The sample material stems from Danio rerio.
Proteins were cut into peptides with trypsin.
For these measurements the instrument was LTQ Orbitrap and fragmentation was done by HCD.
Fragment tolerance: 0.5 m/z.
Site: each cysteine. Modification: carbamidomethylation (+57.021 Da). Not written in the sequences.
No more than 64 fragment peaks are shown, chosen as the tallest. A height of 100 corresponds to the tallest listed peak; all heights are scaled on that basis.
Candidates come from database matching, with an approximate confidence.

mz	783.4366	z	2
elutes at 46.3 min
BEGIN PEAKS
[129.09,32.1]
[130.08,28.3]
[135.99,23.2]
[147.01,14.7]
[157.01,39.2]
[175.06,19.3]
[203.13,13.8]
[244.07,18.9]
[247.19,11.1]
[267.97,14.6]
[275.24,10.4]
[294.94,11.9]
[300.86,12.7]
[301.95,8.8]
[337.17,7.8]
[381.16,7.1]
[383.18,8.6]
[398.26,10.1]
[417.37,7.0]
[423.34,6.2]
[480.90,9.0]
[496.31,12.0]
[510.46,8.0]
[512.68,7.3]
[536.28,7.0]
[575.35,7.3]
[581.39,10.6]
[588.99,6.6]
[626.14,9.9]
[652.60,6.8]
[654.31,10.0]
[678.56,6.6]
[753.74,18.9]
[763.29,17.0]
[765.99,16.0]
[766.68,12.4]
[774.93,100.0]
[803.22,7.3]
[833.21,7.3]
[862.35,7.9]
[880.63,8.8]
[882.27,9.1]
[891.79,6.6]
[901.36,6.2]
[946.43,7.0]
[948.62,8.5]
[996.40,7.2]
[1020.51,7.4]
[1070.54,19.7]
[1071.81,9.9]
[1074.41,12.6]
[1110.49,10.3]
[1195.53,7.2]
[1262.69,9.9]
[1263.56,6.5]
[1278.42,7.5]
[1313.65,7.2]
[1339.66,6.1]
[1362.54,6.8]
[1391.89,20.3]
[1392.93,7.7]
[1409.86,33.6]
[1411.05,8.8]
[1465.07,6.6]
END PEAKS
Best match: RPLEGPLKEELER [0.99]
Error: +0.9 ppm
Matched intensity: 32%
Source protein: Clusterin (clu, A0A8M1PBT2)
Precursor neutral mass: 1564.859 Da
Residues the ladder does not order: P2-E4, G5-L7, K8-E9
Identified fragments: y1 +R 175.06 | y3 +LE 417.37 | y6 +KEE 803.22 | y9 +GPL 1070.54 | y12 +PLE 1409.86 | b4 496.31 | b7 +GPL 763.29 | b9 +KE 1020.51 | b10^2 +E 575.35 | b11 +L 1262.69 | b12 +E 1391.89 | y1-18 157.01 | y8-17 996.40 | b5-17 536.28 | a1 129.09 | b11 13C 1263.56 | b12 13C 1392.93 | y12 13C 1411.05